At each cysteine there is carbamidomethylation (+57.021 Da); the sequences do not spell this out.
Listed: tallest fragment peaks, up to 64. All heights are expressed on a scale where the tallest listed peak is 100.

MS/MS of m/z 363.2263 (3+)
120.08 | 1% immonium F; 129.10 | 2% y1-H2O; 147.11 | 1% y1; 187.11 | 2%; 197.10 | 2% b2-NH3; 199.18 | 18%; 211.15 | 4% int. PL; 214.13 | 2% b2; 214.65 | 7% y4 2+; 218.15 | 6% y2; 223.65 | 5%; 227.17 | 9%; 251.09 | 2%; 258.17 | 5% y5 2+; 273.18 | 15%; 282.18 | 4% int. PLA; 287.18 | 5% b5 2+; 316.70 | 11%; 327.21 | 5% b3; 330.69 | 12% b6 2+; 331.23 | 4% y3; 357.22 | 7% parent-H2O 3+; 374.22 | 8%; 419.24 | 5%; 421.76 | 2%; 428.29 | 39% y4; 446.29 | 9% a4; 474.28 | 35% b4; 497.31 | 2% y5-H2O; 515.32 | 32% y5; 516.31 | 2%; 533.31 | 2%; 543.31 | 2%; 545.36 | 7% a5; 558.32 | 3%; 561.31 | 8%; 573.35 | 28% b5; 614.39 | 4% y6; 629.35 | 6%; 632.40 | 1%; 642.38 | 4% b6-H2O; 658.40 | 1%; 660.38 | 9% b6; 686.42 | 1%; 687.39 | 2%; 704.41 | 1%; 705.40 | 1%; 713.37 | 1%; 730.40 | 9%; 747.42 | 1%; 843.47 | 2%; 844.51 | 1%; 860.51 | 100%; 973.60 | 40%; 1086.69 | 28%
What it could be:
1. GRLFVSPLAK - very strong, 99%
Modified residues: none | Molecular formula: C51H86N14O12 | Theoretical neutral mass: 1086.6550 Da | Precursor error: +1.9 ppm | Backbone bonds with an ion: 8 of 9 | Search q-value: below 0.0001 | Measured neutral mass: 1086.657 Da

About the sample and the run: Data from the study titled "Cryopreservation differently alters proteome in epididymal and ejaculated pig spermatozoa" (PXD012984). This one is from Sus scrofa domesticus. Sample details: material: spermatozoa. The protease here was trypsin. Which instrument? TripleTOF 5600.